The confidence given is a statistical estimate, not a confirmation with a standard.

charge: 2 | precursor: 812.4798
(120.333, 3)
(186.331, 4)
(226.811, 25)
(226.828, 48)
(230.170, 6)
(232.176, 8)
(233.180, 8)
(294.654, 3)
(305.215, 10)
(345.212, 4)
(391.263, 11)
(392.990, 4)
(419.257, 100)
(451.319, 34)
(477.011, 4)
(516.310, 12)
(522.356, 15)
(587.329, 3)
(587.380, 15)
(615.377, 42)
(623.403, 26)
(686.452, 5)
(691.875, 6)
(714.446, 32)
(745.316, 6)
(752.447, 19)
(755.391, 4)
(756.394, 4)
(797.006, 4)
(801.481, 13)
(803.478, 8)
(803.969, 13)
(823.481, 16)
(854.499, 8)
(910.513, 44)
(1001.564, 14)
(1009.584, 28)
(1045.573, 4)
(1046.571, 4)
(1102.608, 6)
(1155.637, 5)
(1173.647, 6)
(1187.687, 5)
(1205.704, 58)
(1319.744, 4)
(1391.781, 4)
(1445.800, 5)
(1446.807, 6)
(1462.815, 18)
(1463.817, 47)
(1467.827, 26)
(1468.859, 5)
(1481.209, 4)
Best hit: (tmtpro)-NPVVSAETAK(tmtpro)
Confidence: 99%
Mods: a TMTpro tag on the N-terminus and a TMTpro tag on K10
Formula: C59[13C]14H124N14[15N]4O22
Theoretical neutral mass: 1622.9489 Da
Precursor mass error: -2.4 ppm
Bond coverage: 9 of 9
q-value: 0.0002
Neutral mass: 1622.945 Da
Stretches of unproven order: none
Labelled peaks:
305.215	cleaved tag
391.263	a1
419.257	b1
451.319	y1
516.310	b2
522.356	y2
587.380	a3
615.377	b3
623.403	y3
686.452	a4
714.446	b4
752.447	y4
801.481	b5
803.478	parent-H2O++
803.969	parent-NH3++
823.481	y5
854.499	b6-H2O
910.513	y6
1001.564	b7
1009.584	y7
1102.608	b8
1155.637	b9-H2O
1173.647	b9
1187.687	y9-H2O
1205.704	y9

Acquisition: The sample was digested using trypsin. Spectra from Orbitrap Fusion Lumos.